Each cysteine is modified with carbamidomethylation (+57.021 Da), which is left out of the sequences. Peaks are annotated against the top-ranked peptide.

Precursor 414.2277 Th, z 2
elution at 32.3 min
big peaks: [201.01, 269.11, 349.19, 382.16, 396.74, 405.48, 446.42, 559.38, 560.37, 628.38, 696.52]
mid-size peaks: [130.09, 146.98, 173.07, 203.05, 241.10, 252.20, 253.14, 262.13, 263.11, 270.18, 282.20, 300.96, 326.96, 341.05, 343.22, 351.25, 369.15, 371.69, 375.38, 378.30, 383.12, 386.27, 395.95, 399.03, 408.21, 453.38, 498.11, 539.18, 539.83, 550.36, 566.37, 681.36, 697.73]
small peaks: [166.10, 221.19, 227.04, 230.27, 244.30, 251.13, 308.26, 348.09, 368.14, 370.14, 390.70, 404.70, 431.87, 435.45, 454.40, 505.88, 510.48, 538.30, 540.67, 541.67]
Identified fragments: 262.13 is y2 +DK | 375.38 is y3 +I | 446.42 is y4 +A | 559.38 is y5 +L | 696.52 is y6 +H | 349.19 is y6++ | 269.11 is b2 +MH | 382.16 is b3 +L | 453.38 is b4 +A | 566.37 is b5 +I | 681.36 is b6 +D | 130.09 is y1-NH3 | 251.13 is b2-H2O | 241.10 is a2 | 538.30 is a5 | 405.48 is precursor-H2O++ | 383.12 is b3 M+1 | 560.37 is y5 M+1
Putative peptide: MHLAIDK 0.99
Mods: none; Molecular formula: C36H62N10O10S; Monoisotopic mass: 826.4371 Da; Precursor error: +4.5 ppm; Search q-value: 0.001; Source protein: Fibroblast growth factor 22 (GIV78, Q5GAD8); Protein's organism: Grouper iridovirus; Neutral mass: 826.441 Da; Stretches of unproven order: none

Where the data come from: Sample from Grouper iridovirus. Three biological replicates of infected-cell supernatant were analysed; no uninfected control runs are included. Sample details: strain: grouper kidney (GK) cell line; material: culture supernatant (secretome); treatment: Grouper iridovirus infection; dose: MOI 0.1; time: 24 hours post infection; extract: 0.1 µm filtered, 3 kDa concentrated supernatant proteins. Digestion of the proteins employed trypsin. Mass spectrometer LTQ Orbitrap Velos, fragmentation CID. Low-resolution MS/MS; allow 0.5 m/z on fragment masses.